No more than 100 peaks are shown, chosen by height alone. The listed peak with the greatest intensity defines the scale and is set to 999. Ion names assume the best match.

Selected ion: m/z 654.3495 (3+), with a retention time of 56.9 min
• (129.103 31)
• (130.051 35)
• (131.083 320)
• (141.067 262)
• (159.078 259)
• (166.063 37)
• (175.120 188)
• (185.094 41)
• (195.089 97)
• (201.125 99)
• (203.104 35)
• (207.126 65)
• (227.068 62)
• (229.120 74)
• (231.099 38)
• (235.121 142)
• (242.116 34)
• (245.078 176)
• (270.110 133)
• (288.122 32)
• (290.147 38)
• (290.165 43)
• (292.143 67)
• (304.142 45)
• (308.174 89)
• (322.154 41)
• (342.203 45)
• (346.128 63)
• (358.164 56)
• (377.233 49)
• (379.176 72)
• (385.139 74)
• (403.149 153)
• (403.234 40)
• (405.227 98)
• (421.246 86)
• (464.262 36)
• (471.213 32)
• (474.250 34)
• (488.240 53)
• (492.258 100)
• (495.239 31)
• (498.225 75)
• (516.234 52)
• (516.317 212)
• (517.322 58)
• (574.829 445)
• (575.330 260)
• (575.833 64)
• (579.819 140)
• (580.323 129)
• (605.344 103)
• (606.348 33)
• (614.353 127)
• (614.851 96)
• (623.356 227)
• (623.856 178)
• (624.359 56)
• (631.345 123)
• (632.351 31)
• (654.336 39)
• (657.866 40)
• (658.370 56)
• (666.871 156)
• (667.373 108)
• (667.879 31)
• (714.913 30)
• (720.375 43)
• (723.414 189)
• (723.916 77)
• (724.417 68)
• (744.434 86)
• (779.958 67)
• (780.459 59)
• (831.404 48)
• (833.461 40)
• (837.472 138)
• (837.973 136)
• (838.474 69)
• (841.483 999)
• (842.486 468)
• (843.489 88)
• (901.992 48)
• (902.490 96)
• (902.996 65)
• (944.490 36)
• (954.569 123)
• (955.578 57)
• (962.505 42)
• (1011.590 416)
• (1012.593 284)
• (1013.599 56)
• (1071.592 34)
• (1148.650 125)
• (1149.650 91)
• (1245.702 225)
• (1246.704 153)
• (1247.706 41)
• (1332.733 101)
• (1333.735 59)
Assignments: 175.120 -> y1, 290.147 -> y2, 403.234 -> y3, 516.317 -> y4, 631.345 -> y5, 744.434 -> y6, 841.483 -> y7, 421.246 -> y7 2+, 954.569 -> y8, 1011.590 -> y9, 1148.650 -> y10, 574.829 -> y10 2+, 1245.702 -> y11, 623.356 -> y11 2+, 1332.733 -> y12, 666.871 -> y12 2+, 723.414 -> y13 2+, 779.958 -> y14 2+, 837.472 -> y15 2+, 901.992 -> y16 2+, 159.078 -> b2, 288.122 -> b3, 403.149 -> b4, 516.234 -> b5, 614.353 -> y11-H2O 2+, 657.866 -> y12-H2O 2+, 141.067 -> b2-H2O, 270.110 -> b3-H2O, 385.139 -> b4-H2O, 498.225 -> b5-H2O, 495.239 -> b10-H2O 2+, 131.083 -> a2, 488.240 -> a5, 185.094 -> int(SP), 195.089 -> int(HG), 201.125 -> int(IS), 203.104 -> int(TE-CO), 207.126 -> int(PH-CO), 227.068 -> int(ED-H2O), 229.120 -> int(DI), 231.099 -> int(TE), 235.121 -> int(PH), 245.078 -> int(ED), 292.143 -> int(PHG), 304.142 -> int(SPH-H2O), 308.174 -> int(HGI), 322.154 -> int(SPH), 342.203 -> int(DII), 346.128 -> int(TED), 358.164 -> int(EDI), 379.176 -> int(SPHG), 405.227 -> int(PHGI), 667.373 -> int(PLDLLD), 517.322 -> y4 iso1, 575.330 -> y10 2+ iso1, 575.833 -> y10 2+ iso2, 614.851 -> y11-H2O 2+ iso1, 623.856 -> y11 2+ iso1, 624.359 -> y11 2+ iso2, 632.351 -> y5 iso1, 658.370 -> y12-H2O 2+ iso1, 723.916 -> y13 2+ iso1, 724.417 -> y13 2+ iso2, 780.459 -> y14 2+ iso1, 837.973 -> y15 2+ iso1, 838.474 -> y15 2+ iso2, 842.486 -> y7 iso1, 843.489 -> y7 iso2, 902.490 -> y16 2+ iso1, 902.996 -> y16 2+ iso2, 955.578 -> y8 iso1, 1012.593 -> y9 iso1, 1013.599 -> y9 iso2, 1149.650 -> y10 iso1, 1246.704 -> y11 iso1, 1247.706 -> y11 iso2, 1333.735 -> y12 iso1
Top hit: GTEDIISPHGIPLDLLDR, confident, 99%
Monoisotopic mass: 1960.0266 Da; Precursor error: +0.1 ppm; Matched intensity: 89%; Backbone bonds with an ion: 16 of 17; Neutral mass: 1960.027 Da; Residues whose order the peaks leave open: G1-T2

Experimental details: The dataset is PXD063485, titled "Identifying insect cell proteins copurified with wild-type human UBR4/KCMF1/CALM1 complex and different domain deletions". The sample comes from Trichoplusia ni. Sample details: strain: High Five cells; material: purified recombinant human UBR4/KCMF1/CALM1 complex with copurified insect proteins; extract: HisTrap affinity and size-exclusion purification. Enzymatic digestion was performed using trypsin. Recorded with HCD fragmentation (instrument: Orbitrap Exploris 480).